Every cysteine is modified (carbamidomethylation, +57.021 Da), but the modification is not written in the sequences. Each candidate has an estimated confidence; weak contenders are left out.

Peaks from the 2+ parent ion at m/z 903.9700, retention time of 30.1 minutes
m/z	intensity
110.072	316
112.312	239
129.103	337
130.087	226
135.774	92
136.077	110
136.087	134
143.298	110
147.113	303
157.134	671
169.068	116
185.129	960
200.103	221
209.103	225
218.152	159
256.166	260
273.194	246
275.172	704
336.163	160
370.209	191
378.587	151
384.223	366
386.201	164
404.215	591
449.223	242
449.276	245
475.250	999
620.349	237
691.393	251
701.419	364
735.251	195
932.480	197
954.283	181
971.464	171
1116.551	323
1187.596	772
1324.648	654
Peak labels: 147.113: y1 +K, 218.152: y2 +A, 275.172: y3 +G, 404.215: y4 +E, 475.250: y5 +A, 701.419: y7 +LI, 1116.551: y11, 1187.596: y12 +A, 1324.648: y13 +H, 185.129: b2 +AI, 256.166: b3 +A, 384.223: b4 +Q, 620.349: b6 +VH, 691.393: b7 +A, 129.103: y1-H2O, 130.087: y1-NH3, 386.201: y4-H2O, 157.134: a2, 200.103: AQ internal, 209.103: HA internal, 110.072: imm H
Proposed sequence: AIAQVHAENGDLIAEGAK - 0.99
Modified residues: none | Chemical formula: C77H127N23O27 | Precursor error: -1.0 ppm | Bond coverage: 12 of 17 | Protein: Dihydropyrimidinase (DPYS, Q14117) | Protein positions: 187-204 | Measured neutral mass: 1805.925 Da | Stretches of unproven order: A1-I2, E8-D11

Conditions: The biological source of the sample is Homo sapiens. Method used for fragmentation: HCD.